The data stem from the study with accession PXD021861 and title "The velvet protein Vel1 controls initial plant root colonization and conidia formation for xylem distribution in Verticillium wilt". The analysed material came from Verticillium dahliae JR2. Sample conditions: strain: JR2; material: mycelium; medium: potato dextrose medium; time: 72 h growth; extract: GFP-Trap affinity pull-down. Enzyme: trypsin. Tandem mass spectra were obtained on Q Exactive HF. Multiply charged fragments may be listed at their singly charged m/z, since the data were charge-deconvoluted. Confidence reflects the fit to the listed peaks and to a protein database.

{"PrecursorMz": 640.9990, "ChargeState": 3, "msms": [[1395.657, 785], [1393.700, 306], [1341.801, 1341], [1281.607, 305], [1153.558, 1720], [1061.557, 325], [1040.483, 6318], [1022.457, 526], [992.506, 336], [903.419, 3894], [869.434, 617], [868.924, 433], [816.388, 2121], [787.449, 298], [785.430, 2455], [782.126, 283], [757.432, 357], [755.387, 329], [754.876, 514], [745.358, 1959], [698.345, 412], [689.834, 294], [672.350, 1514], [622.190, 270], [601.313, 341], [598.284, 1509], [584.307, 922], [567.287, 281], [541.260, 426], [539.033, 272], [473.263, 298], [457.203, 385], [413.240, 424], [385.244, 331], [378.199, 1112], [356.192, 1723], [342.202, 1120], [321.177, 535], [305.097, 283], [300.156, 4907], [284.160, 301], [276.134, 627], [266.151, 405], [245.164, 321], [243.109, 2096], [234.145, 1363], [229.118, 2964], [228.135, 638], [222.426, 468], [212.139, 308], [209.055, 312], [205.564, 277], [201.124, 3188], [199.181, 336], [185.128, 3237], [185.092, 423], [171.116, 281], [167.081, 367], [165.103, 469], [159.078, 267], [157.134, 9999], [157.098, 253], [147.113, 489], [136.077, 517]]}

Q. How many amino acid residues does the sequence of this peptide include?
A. It contains 18 residues.

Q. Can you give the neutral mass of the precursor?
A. With 1.00728 as the proton mass, (m/z − 1.00728) × 3 = 1919.975 Da.

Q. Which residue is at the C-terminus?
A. Lysine (K).

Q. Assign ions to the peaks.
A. y1 +K at 147.113, y2 +S at 234.145, y3 +S at 321.177, y4 +G at 378.199, y5 +Y at 541.260, y6 +G at 598.284, y7 +F at 745.358, y8 +A at 816.388, y9 +S at 903.419, y10 +H at 1040.483, y11 +I at 1153.558, y12 +Q at 1281.607, y13 +N at 1395.657, y13(2+) at 698.345, y14(2+) +I at 754.876, y16(2+) +DI at 868.924, b2 +AI at 185.128, b3 +D at 300.156, b4 +I at 413.240, y10-H2O at 1022.457, y13-NH3(2+) at 689.834, a2 at 157.134, a4 at 385.244, SA internal at 159.078, ID-CO internal at 201.124, IN internal at 228.135, ID internal at 229.118, NQ internal at 243.109, AFG internal at 276.134, IDI internal at 342.202, INQ internal at 356.192, imm(Y) at 136.077

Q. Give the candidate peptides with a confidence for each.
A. AIDIINQIHSAFGYGSSK, 99%

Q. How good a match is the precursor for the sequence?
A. That is an error of +0.5 ppm, since the calculated m/z is 640.9987.

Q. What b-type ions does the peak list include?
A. b2, b3 and b4.